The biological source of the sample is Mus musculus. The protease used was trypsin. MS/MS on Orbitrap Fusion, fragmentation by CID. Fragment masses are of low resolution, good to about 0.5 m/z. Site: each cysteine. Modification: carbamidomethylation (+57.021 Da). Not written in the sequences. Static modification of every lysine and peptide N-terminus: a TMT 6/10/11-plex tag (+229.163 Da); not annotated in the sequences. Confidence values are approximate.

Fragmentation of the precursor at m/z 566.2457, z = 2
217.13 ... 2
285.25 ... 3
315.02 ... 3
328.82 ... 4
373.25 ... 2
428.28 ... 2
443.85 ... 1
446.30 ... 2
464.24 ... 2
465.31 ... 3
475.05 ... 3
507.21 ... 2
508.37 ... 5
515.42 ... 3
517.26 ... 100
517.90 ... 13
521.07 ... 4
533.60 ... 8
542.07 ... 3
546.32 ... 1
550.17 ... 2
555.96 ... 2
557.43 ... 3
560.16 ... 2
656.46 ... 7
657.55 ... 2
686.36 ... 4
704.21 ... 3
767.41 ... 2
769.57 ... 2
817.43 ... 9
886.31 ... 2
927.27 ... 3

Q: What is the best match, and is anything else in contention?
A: VVEEMS(ph)E - 99%

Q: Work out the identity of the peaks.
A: 217.13 (y2-H3PO4) | 315.02 (y2) | 428.28 (b2) | 517.26 (precursor-H3PO4++) | 557.43 (b3) | 686.36 (b4) | 704.21 (y5) | 817.43 (b5)

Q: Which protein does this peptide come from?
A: H/ACA ribonucleoprotein complex subunit DKC1 (Dkc1, Q9ESX5), residues 503 to 509.